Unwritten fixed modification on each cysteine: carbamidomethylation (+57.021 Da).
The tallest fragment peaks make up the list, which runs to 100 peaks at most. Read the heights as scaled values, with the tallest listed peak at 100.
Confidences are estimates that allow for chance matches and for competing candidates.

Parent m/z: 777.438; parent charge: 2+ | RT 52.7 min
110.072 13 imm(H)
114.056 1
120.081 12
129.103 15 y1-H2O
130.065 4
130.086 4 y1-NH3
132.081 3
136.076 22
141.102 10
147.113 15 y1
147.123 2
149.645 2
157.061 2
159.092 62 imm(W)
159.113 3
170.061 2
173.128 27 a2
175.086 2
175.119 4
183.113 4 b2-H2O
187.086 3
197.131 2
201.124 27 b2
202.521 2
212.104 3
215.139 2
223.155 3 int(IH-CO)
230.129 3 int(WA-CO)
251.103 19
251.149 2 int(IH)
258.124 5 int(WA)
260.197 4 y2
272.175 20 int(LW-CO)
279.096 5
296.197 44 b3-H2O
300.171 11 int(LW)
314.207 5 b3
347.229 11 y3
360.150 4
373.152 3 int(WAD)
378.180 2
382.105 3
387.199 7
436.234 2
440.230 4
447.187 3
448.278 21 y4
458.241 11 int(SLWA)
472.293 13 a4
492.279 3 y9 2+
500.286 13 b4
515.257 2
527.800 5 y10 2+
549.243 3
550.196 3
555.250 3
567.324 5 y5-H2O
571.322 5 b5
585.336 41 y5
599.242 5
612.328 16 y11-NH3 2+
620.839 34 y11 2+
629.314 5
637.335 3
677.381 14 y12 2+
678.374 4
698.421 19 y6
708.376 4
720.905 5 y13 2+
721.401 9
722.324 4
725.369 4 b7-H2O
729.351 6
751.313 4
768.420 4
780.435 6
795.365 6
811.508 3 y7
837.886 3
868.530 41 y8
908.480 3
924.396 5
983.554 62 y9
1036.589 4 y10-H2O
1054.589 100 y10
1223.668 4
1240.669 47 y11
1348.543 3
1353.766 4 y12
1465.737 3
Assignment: LSLWADGLIHTSLK
Conf.: 0.99
Also possible: none
Elemental formula: C72H116N18O20
Share of listed intensity explained: 77%
Taxon: Homo sapiens
Observed mass: 1552.861 Da

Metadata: Source organism: Homo sapiens. Proteolysis was carried out with trypsin. How were the ions fragmented? By HCD.